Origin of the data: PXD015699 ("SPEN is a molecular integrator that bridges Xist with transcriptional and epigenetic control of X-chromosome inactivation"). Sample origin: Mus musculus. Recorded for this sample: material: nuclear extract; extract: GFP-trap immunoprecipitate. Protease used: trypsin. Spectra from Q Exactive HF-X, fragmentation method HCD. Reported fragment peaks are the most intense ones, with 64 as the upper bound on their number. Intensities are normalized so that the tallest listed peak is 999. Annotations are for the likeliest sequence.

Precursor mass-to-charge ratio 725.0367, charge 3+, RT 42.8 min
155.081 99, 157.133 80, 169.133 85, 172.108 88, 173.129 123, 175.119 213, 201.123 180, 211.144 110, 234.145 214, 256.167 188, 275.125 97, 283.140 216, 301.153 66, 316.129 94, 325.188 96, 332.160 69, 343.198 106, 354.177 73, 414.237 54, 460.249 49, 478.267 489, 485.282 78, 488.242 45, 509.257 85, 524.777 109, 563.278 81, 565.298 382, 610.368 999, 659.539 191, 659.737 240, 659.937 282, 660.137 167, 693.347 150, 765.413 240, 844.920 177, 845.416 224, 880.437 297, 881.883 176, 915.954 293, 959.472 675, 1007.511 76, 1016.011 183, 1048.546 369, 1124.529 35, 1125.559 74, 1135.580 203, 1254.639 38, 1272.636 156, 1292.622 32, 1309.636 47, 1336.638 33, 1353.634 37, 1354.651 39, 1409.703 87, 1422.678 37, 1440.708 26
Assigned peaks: y2+ +SK 234.145, y4+ +PF 478.267, y5+ +S 565.298, y7+ +TV 765.413, y9+ +PW 1048.546, y9++ 524.777, y10+ +S 1135.580, y11+ +H 1272.636, y12+ +H 1409.703, y15++ +AAH 844.920, y16++ +A 880.437, y17++ +A 915.954, y18++ +S 959.472, y19++ +L 1016.011, b3+ +AAL 256.167, b4+ +S 343.198, b5+ +A 414.237, b12+ 1125.559, b12++ 563.278, y11-H2O+ 1254.639, b4-H2O+ 325.188, internal LS-CO 173.129, internal LS 201.123, internal HH 275.125, internal SAAA 301.153, internal SPF 332.160, y15++ M+1 845.416
Candidate: AALSAAAAHHHSPWTVSPFSK, probability 0.99
Modified residues: none
Formula: C99H145N29O27
Theoretical neutral mass: 2172.0865 Da
Intensity explained: 58%
Bond coverage: 13 of 20